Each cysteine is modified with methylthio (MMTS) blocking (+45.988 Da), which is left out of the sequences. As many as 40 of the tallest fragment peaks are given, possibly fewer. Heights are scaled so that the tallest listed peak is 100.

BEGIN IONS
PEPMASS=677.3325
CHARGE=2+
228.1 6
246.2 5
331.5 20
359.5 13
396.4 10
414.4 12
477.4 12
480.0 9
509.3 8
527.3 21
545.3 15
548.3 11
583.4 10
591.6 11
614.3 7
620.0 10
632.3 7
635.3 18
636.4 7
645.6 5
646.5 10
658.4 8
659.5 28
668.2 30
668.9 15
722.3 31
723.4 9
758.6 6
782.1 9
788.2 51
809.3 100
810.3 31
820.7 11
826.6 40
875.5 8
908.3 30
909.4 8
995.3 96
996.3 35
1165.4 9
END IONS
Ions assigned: 477.4 = y5+, 548.3 = y6+ +A, 635.3 = y7+ +S, 722.3 = y8+ +S, 809.3 = y9+ +S, 908.3 = y10+ +V, 995.3 = y11+ +S, 1165.4 = y13+ +GI, 583.4 = y13++, 246.2 = b3+ +TSG, 545.3 = b6+ +ISV, 632.3 = b7+ +S, 396.4 = y9-H2O++, 228.1 = b3-H2O+, 527.3 = b6-H2O+, 614.3 = b7-H2O+, 668.2 = parent-H2O++, 636.4 = y7+ iso1, 723.4 = y8+ iso1, 810.3 = y9+ iso1, 909.4 = y10+ iso1, 996.3 = y11+ iso1
Likeliest peptide: TSGISVSSSASAGDK
P(correct): 90%
Alternatives: none in contention
Modifications: none | Formula: C53H92N16O25 | Monoisotopic mass: 1352.6420 Da | Precursor mass error: +6.3 ppm | Explained intensity: 65% | Backbone bonds with an ion: 9 of 14 | Species: Bemisia tabaci | Neutral mass: 1352.650 Da

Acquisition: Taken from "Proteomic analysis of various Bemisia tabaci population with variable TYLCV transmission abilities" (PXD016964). The sample originates from Bemisia tabaci. Conditions of this sample: material: whole adult insects; medium: cotton seedlings. Protease used: trypsin. The instrument in this experiment was LTQ Orbitrap Velos. Fragment tolerance: 0.5 m/z.